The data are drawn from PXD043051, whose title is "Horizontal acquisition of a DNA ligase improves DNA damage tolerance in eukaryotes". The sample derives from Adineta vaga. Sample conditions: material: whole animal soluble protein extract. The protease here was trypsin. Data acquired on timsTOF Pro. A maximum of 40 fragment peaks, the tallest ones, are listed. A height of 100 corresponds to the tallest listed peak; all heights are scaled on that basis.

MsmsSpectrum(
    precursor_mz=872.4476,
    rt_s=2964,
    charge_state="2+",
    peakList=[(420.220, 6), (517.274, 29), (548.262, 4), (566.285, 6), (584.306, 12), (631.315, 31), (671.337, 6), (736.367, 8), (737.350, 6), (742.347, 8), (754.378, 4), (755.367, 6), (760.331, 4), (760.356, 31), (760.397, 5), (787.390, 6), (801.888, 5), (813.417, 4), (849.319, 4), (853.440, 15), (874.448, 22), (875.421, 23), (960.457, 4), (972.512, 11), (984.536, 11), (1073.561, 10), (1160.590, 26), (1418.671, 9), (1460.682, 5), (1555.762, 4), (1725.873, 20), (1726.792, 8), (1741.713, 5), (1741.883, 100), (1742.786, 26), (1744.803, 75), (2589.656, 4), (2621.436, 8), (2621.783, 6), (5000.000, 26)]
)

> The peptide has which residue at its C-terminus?
R, arginine.

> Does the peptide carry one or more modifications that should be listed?
No, nothing to report.

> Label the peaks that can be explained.
420.220 = y4 | 517.274 = y5 | 631.315 = y6 | 760.356 = y7 | 972.512 = y9 | 1073.561 = y10 | 1160.590 = y11 | 1460.682 = y14 | 787.390 = y15^2 | 584.306 = b6 | 671.337 = b7 | 984.536 = b10 | 742.347 = y7-H2O | 1555.762 = y15-H2O | 754.378 = b8-H2O | 755.367 = b8-NH3 | 853.440 = b9-H2O

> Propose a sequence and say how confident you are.
#1 GLIDGQSTVIENPSTGR (0.99)

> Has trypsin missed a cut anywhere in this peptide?
Zero missed sites.